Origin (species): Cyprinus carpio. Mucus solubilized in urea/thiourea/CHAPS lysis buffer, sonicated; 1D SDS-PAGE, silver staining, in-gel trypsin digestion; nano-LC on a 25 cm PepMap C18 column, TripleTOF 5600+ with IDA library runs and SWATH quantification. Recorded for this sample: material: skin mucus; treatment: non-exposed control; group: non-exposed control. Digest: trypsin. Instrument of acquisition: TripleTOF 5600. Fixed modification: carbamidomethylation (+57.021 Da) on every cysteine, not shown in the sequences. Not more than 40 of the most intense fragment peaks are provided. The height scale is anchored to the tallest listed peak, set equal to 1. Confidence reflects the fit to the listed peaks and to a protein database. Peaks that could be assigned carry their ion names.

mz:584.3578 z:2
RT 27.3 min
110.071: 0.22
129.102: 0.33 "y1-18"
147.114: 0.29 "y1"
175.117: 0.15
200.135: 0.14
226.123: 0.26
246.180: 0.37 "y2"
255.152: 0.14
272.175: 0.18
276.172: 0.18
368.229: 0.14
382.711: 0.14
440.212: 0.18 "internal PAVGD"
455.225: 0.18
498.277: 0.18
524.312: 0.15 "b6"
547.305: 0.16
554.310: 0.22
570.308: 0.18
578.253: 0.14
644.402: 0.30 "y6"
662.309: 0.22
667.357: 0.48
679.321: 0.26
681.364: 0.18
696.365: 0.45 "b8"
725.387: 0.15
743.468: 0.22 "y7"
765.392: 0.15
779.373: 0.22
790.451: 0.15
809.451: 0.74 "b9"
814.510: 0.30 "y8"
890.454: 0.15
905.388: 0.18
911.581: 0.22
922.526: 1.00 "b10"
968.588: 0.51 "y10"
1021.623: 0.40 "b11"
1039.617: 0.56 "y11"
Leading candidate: KAGPAVGDLIVK
Match confidence: 99%
PTMs: none
Precursor mass error: -1.1 ppm
Cleavages seen: 9 of 11
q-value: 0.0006
Observed mass: 1166.701 Da
Order not shown by the fragments: G3-P4, G7-D8